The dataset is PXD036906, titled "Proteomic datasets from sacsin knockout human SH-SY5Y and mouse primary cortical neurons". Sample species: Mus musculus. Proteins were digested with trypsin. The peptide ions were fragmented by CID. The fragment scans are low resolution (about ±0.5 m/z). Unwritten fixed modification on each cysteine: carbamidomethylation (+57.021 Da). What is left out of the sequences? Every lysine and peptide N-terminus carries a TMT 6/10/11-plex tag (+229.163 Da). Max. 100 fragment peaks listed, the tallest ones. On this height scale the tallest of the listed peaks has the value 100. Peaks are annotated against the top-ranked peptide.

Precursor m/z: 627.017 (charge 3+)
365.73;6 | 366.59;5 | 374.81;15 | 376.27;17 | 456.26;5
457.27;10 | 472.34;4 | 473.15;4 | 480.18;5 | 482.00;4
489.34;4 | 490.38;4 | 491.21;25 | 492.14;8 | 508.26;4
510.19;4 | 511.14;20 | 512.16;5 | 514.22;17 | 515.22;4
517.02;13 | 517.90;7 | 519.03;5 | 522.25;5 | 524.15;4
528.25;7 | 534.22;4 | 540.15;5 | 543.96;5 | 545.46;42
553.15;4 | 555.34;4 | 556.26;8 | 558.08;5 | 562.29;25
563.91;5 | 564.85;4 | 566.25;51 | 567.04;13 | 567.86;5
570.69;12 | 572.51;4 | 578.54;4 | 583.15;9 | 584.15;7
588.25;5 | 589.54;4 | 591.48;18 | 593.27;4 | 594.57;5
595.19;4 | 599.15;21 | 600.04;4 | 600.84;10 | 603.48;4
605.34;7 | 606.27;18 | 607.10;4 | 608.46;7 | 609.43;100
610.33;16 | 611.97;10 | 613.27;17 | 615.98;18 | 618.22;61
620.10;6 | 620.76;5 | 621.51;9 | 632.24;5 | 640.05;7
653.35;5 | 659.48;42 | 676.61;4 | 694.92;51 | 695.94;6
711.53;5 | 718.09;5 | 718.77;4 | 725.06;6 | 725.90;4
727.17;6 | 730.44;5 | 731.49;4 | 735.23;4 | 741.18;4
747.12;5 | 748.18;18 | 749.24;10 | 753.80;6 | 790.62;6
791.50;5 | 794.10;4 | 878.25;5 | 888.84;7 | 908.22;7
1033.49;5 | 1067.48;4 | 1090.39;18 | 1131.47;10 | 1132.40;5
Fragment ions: y1 +K (376.27), y2 +D (491.21), y3 +A (562.29), y4 +W (748.18), y4++ (374.81), y7 +DAV (1033.49), b8 (1131.47), b8++ (566.25), b9++ +W (659.48), b10++ +A (694.92), b7++ or y7++ (517.02), y2 isotope (492.14), y4 isotope (749.24), b8 isotope (1132.40)
Suggested sequence: FQDLLDAVWADK
Reliability: 98%
Chemical formula: C82[13C]8H137N17[15N]2O24
Monoisotopic mass: 1878.0293 Da
Backbone bonds with an ion: 5 of 11
Protein match: Thrombospondin-1 (Thbs1, P35441)
Location: 75-86
Species: Mus musculus
Precursor neutral mass: 1878.029 Da